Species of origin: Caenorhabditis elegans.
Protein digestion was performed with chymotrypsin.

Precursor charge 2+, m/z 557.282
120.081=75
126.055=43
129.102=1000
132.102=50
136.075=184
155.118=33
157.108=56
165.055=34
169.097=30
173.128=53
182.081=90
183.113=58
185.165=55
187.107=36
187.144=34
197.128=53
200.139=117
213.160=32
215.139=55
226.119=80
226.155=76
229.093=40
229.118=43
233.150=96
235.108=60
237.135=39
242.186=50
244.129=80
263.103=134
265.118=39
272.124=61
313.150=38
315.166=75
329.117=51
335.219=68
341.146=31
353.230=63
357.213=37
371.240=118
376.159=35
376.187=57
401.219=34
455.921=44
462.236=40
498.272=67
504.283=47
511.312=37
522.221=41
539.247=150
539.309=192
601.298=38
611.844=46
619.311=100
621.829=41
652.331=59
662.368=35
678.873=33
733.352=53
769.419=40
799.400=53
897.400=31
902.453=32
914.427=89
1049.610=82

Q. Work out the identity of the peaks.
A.
mz,ion
136.075,imm(Y)
539.247,y4
200.139,b2
182.081,y1
914.427,y7
315.166,b3
120.081,imm(F)
652.331,y5
183.113,b2-NH3
376.187,int. DFL
799.400,y6
504.283,int. KDFL
522.221,y4-NH3
462.236,b4
357.213,int. LKD
897.400,y7-NH3

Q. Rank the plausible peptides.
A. AKDFLKDNY - 0.99